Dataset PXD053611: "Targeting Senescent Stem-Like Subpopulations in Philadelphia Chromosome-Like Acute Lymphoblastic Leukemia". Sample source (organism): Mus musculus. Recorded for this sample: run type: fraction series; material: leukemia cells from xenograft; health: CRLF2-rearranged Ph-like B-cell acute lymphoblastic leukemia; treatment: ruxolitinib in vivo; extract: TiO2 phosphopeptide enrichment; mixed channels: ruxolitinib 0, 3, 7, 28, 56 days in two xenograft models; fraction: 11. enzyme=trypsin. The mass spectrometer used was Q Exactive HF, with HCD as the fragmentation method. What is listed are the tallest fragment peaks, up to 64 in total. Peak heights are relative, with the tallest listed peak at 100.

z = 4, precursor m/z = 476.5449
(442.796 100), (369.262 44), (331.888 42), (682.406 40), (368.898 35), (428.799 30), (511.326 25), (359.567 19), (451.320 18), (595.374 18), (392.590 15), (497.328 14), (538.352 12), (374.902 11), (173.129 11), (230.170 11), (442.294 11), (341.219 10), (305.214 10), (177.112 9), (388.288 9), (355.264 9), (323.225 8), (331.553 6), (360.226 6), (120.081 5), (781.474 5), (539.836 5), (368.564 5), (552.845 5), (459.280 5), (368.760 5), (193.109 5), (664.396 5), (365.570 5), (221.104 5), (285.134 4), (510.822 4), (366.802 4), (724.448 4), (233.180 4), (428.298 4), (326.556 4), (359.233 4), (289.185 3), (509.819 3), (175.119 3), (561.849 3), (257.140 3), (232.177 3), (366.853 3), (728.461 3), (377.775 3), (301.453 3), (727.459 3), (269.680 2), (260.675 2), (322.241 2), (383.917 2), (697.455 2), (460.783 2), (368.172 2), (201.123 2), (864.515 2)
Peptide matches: {"[TMTpro]-K[TMTpro]FHTVSGSK[TMTpro]": 0.99}
PTMs: a TMTpro tag on the N-terminus, a TMTpro tag on K1 and a TMTpro tag on K9 | Theoretical neutral mass: 1902.1509 Da | Explained intensity: 52% | Protein: Heterogeneous nuclear ribonucleoprotein A/B (Hnrnpab, Q99020) | Species: Mus musculus | Neutral mass: 1902.150 Da
Assignments: 451.32 y1, 538.35 y2, 269.68 y2(2+), 595.37 y3, 682.41 y4, 781.47 y5, 369.26 b1(2+), 442.80 b2(2+), 511.33 b3(2+), 341.22 b3(3+), 561.85 b4(2+), 374.90 b4(3+), 260.68 y2-H2O(2+), 289.19 y3-H2O(2+), 664.40 y4-H2O, 864.52 y6-H2O, 552.85 b4-H2O(2+), 173.13 int TV-CO, 201.12 int TV, 257.14 int FH-CO, 285.13 int FH, 120.08 imm F, 305.21 intact tag